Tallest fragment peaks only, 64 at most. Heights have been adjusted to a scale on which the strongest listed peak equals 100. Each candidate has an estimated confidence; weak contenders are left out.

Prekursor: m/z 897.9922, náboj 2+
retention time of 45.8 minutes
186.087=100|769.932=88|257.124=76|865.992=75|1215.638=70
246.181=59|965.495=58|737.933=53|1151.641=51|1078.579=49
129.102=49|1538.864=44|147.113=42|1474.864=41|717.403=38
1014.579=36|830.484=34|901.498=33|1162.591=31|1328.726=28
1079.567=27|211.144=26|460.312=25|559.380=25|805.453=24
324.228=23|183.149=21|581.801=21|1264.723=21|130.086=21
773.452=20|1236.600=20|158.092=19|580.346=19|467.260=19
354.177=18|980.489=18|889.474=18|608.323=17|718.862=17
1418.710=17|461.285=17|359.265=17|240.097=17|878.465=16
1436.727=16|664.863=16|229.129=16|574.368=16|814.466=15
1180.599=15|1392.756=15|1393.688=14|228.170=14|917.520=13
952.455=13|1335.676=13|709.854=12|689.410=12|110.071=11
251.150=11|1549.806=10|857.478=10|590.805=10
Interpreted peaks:
110.071 immonium H
129.102 y1-H2O
130.086 y1-NH3
147.113 y1
158.092 a2
183.149 internal PI-CO
186.087 b2
211.144 internal PI
228.170 y2-H2O
229.129 a3
240.097 b3-NH3
246.181 y2
251.150 internal LH
257.124 b3
324.228 internal PIL
354.177 b4
359.265 y3
460.312 y4
461.285 internal PILH
467.260 b5
559.380 y5
574.368 internal PILHL
580.346 b6
608.323 y11++
664.863 y12++
689.410 a7
709.854 b14-H2O++
717.403 b7
718.862 b14++
737.933 y14-CH4SO++
769.932 y14++
773.452 y15-CH4SO++
805.453 y15++
814.466 y8-CH4SO
830.484 b8
865.992 p-CH4SO++
878.465 y8
889.474 p-NH3++
901.498 y9-CH4SO
917.520 b9
965.495 y9
1014.579 y10-CH4SO
1078.579 y10
1151.641 y11-CH4SO
1215.638 y11
1236.600 b12
1264.723 y12-CH4SO
1328.726 y12
1335.676 b13
1418.710 b14-H2O
1436.727 b14
1474.864 y14-CH4SO
1538.864 y14
1549.806 b15
Candidates, best first: {"NAAPILHLSGM(ox)DVTIVK": "secure"}
Backbone bonds with an ion: 13 of 16
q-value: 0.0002
Species: Homo sapiens
Observed mass: 1793.970 Da

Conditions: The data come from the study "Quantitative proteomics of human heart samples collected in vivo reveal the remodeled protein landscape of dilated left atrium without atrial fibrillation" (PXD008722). Sample source (organism): Homo sapiens. Sample conditions: material: right atrium biopsy; clinical group: mitral valve regurgitation; fraction: 1. The proteins had been digested by trypsin. Spectra were recorded on Q Exactive using HCD fragmentation.